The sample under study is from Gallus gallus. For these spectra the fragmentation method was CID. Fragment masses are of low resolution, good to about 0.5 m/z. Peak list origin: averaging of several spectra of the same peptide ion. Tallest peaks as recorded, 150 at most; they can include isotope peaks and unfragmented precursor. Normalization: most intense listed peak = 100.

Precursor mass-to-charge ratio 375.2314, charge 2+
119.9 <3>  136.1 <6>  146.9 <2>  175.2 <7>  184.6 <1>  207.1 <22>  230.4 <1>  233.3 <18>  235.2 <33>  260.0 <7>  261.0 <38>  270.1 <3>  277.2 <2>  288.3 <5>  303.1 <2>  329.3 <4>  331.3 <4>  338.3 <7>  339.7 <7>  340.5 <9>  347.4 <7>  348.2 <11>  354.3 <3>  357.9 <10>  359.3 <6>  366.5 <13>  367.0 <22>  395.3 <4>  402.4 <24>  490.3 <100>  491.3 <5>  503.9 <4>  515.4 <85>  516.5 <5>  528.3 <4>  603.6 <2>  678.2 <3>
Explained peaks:
- 331.3: y3
- 402.4: y4
- 515.4: y5
- 339.7: y6(2+)
- 235.2: b2
- 348.2: b3
- 490.3: b5
- 207.1: a2
- 366.5: prec-H2O(2+)
- 136.1: imm. Y
- 491.3: b5 13C
- 516.5: y5 13C
Proposed peptide: AYLAAIK - 99%
Monoisotopic mass: 748.4483 Da; Matched intensity: 64%; Bond coverage: 5 of 6; Protein's organism: Gallus gallus